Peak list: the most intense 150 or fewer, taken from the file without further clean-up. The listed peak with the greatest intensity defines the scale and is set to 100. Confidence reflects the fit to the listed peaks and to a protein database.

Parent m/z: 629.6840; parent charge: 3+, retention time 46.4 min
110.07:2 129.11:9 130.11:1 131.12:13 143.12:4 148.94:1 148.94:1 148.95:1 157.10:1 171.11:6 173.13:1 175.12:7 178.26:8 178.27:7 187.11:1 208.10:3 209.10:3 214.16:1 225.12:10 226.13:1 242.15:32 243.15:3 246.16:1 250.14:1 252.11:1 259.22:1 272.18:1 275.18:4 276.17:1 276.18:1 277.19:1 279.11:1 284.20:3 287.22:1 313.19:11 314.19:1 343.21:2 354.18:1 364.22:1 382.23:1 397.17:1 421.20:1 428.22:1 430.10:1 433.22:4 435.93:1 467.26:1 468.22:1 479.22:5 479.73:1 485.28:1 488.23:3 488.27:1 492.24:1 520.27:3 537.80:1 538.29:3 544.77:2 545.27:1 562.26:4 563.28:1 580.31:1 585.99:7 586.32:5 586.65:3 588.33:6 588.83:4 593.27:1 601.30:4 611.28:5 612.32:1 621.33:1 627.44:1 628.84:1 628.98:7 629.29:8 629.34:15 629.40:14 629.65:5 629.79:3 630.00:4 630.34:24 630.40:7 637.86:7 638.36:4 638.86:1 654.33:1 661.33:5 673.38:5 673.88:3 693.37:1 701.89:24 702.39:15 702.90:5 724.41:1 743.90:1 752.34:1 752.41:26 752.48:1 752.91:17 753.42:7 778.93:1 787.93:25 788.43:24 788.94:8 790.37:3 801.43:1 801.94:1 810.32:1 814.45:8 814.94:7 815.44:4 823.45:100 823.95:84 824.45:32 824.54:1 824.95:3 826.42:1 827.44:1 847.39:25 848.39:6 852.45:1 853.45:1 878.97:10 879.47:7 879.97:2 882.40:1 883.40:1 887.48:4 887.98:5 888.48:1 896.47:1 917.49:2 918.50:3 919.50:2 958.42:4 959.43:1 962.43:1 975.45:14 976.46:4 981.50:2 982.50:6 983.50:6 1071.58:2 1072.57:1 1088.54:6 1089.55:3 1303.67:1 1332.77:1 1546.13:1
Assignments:
m/z 175.12: y1 +R
m/z 246.16: y2 +A
m/z 343.21: y3 +P
m/z 918.50: y8
m/z 488.27: y9(2+) +G
m/z 537.80: y10(2+) +V
m/z 588.33: y11(2+) +T
m/z 637.86: y12(2+) +V
m/z 673.38: y13(2+) +A
m/z 701.89: y14(2+) +G
m/z 752.41: y15(2+) +T
m/z 787.93: y16(2+) +A
m/z 823.45: y17(2+) +A
m/z 887.48: y18(2+) +Q
m/z 242.15: b2 +LQ
m/z 313.19: b3 +A
m/z 485.28: b5 +AT
m/z 693.37: y14-17(2+)
m/z 743.90: y15-17(2+)
m/z 778.93: y16-18(2+)
m/z 814.45: y17-18(2+)
m/z 878.97: y18-17(2+)
m/z 225.12: b2-17
m/z 467.26: b5-18
m/z 214.16: a2
m/z 143.12: int. AV-28
m/z 157.10: int. VG
m/z 171.11: int. AV
m/z 110.07: immonium H
m/z 226.13: b2-17+i
m/z 243.15: b2+i
m/z 314.19: b3+i
m/z 588.83: y11(2+)+i
m/z 638.36: y12(2+)+i
m/z 638.86: y12(2+)+2i
m/z 673.88: y13(2+)+i
m/z 702.39: y14(2+)+i
m/z 702.90: y14(2+)+2i
m/z 752.91: y15(2+)+i
m/z 753.42: y15(2+)+2i
m/z 788.43: y16(2+)+i
m/z 788.94: y16(2+)+2i
m/z 814.94: y17-18(2+)+i
m/z 815.44: y17-18(2+)+2i
m/z 823.95: y17(2+)+i
m/z 824.45: y17(2+)+2i
m/z 824.95: y17(2+)+3i
m/z 879.47: y18-17(2+)+i
m/z 879.97: y18-17(2+)+2i
m/z 887.98: y18(2+)+i
m/z 888.48: y18(2+)+2i
m/z 919.50: y8+i
Candidate: LQAATGAVTVGQGPHRPAR
Assignment confidence: confident, 99%
Theoretical neutral mass: 1886.0235 Da
Error: +3.5 ppm
Share of listed intensity explained: 63%
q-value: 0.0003
Neutral mass: 1886.030 Da
Order taken from the database: Q12-R16

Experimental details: Sample species: Rhizobium etli CFN 42. Sample conditions: strain: CFN42; material: bacteroids from root nodules; setting: symbiosis with Phaseolus vulgaris; time: 18 days post-inoculation. Proteolysis: trypsin. Instrument: LTQ (fragmentation by HCD).